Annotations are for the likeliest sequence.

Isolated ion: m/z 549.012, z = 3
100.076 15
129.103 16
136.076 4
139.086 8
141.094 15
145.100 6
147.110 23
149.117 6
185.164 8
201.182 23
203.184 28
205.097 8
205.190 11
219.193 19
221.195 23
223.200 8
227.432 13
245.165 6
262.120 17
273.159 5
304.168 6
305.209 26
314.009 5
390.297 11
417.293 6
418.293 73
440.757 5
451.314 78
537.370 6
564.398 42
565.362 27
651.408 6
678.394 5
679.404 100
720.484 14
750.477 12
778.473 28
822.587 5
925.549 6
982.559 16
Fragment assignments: int(FG) (205.097); cleaved tag (305.209); a_1 (390.297); b_1 (418.293); y_1 (451.314); a_2 (537.370); y_2 (564.398); b_2 (565.362); a_3 (651.408); b_3 (679.404); y_4 (720.484); a_4 (750.477); b_4 (778.473); b_6 (982.559)
Putative peptide: [+304.2054]-IFNVFGVIK[+304.2054]
Confidence: 99%
Calculated monoisotopic mass: 1644.0224 Da

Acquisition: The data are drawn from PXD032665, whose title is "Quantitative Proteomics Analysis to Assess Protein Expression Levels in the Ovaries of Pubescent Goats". The biological material was derived from Capra hircus. The sample: strain: Anhui white goat; material: ovary; itraq mix: prepubertal and pubertal ovaries. Proteolysis was carried out with trypsin. Mass spectrometer used: Q Exactive HF.